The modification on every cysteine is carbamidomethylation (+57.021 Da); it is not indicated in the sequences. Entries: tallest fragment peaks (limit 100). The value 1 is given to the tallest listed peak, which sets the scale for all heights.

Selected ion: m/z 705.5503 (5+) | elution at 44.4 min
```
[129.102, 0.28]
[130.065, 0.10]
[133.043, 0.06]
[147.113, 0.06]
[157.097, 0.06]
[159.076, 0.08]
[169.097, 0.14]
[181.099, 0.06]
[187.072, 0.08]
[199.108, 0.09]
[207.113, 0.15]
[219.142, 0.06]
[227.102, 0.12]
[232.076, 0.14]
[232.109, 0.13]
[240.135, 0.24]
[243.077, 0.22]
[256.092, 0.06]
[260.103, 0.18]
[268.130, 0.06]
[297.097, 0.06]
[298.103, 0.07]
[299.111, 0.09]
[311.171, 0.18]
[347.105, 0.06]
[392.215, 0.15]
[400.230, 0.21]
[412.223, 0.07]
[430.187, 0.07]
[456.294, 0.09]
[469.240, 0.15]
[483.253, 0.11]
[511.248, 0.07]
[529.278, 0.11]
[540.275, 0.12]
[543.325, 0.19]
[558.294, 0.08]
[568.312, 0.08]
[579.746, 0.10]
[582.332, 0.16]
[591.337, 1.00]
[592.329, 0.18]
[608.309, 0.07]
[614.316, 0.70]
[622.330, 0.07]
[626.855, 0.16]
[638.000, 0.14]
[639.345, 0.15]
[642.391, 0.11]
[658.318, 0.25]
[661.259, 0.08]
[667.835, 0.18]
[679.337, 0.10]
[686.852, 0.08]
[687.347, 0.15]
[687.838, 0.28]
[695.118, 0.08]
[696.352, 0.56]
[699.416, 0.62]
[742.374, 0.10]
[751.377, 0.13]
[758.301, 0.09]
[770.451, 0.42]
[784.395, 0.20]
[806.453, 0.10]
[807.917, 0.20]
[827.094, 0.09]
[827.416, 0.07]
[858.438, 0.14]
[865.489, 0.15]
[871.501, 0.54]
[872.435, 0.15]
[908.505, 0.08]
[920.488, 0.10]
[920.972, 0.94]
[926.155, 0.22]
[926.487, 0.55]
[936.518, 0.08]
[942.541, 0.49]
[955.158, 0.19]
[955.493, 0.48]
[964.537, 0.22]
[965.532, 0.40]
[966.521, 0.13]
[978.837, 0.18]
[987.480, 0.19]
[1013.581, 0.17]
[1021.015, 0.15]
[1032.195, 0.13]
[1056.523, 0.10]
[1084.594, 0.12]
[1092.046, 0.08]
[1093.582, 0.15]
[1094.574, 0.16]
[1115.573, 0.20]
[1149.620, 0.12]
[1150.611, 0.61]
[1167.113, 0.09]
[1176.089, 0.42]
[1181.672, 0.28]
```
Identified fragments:
129.102  a2
133.043  C(cam) immonium
157.097  b2
240.135  internal PAA
311.171  internal PAAA
347.105  internal DAC
400.230  y3
430.187  b5
511.248  internal PAAAEA
529.278  y4
558.294  y9^2
614.316  y15^3
622.330  y10^2
638.000  y16^3
658.318  y5
661.259  b7
686.852  y11^2
742.374  b16^2
751.377  y12^2
784.395  y21^3
807.917  y13^2
827.094  y22^3
858.438  y7
872.435  y14^2
920.972  y15^2
926.155  y25^3
926.487  y25^3+i
955.158  y26^3
955.493  y26^3+i
978.837  y27^3
987.480  y8
1021.015  y17^2
1032.195  y28^3
1056.523  y18^2
1092.046  y19^2
1115.573  y9
1176.089  y21^2
Putative IDs: {"VGSDACASPTVKPAAAEAPELEEKKETVEEPQR": "99%"}
Molecular formula: C148H243N41O56S; Theoretical neutral mass: 3522.7148 Da; Explained intensity: 40%; Bond coverage: 23 of 32; Protein: Nuclear transport factor 2 (Ntf2) domain-containing protein (TGME49_243960, S8GF98); Taxon: Toxoplasma gondii; Measured neutral mass: 3522.715 Da; Order taken from the database: V1-G2, S3-A5, P9-V11, P13-A14, T27-V28, P31-R33

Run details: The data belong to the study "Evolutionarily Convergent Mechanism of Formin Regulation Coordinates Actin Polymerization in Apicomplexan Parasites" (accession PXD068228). Source organism: Toxoplasma gondii ME49. Experimental condition: strain: ME49; extract: in-gel tryptic digest. enzyme=trypsin. Acquired on Orbitrap Eclipse.